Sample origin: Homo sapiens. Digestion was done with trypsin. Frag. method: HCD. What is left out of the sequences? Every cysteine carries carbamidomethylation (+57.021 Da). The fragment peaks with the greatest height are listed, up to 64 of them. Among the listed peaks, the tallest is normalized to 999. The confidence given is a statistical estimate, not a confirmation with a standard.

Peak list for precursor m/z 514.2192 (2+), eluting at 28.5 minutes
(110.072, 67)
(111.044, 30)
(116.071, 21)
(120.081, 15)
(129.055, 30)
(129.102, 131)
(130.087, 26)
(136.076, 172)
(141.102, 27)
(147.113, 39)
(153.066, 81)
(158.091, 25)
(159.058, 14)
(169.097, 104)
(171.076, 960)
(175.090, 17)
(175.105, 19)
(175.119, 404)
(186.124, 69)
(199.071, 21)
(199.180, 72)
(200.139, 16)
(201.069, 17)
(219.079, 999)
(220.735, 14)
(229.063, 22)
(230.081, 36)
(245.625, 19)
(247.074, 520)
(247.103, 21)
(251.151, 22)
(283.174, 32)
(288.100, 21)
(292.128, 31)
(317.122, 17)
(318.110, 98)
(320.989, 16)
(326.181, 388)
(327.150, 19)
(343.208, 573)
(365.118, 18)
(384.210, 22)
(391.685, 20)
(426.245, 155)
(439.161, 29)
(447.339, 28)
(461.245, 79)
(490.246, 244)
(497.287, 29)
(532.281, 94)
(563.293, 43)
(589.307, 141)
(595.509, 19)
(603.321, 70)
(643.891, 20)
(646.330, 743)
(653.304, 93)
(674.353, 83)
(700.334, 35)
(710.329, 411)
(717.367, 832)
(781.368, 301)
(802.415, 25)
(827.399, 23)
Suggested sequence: DMAGYM(ox)PAR
Match probability: 99%
Modifications: oxidation on M6; Chemical formula: C42H66N12O14S2; Explained intensity: 72%; Bonds covered: 6 of 8; From protein: Transcriptional adapter 2-alpha (TADA2A, O75478); Location: 164-172; Organism: Homo sapiens
Labelled peaks: imm Y = 136.08, internal PA-CO = 141.10, y1-NH3 = 158.09, internal PA = 169.10, y1 = 175.12, a2 = 219.08, b2-H2O = 229.06, y4(2+) = 245.63, b2 = 247.07, internal AGY = 292.13, b3 = 318.11, y3-NH3 = 326.18, y3 = 343.21, y4-CH4SO = 426.25, internal AGYM(ox) = 439.16, y4 = 490.25, y5-CH4SO = 589.31, y6-CH4SO = 646.33, y5 = 653.30, y6 = 710.33, y7-CH4SO = 717.37, y7 = 781.37